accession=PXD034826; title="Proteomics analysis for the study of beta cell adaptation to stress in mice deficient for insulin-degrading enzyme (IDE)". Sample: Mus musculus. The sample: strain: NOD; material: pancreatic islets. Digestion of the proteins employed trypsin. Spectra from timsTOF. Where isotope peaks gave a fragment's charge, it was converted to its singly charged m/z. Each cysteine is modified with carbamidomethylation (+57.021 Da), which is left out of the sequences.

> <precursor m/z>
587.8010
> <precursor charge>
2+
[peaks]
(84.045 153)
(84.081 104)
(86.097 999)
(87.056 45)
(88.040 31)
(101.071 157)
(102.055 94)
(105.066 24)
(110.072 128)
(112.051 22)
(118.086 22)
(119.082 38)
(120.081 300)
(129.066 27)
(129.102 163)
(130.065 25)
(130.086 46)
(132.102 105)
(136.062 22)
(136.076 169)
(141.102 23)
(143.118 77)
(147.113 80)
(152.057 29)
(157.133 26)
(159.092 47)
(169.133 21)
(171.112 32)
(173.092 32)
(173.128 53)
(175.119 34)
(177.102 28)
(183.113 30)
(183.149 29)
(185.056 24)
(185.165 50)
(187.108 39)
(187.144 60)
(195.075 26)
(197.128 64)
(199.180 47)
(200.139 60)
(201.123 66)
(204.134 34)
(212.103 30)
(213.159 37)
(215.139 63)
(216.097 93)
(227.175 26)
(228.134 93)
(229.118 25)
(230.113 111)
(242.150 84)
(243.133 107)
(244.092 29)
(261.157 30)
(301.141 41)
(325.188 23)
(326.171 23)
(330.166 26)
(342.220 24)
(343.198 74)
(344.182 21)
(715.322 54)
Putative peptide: TQLEENISQL (0.60)
Measured neutral mass: 1173.587 Da
Fragment matches: [(132.102, "y1"), (230.113, "b2"), (343.198, "b3"), (715.322, "b6"), (242.150, "y2-H2O"), (243.133, "y2-NH3"), (330.166, "y3-NH3"), (212.103, "b2-H2O"), (325.188, "b3-H2O"), (326.171, "b3-NH3"), (84.045, "imm E-H2O"), (86.097, "imm L/I"), (87.056, "imm N"), (101.071, "imm Q"), (102.055, "imm E")]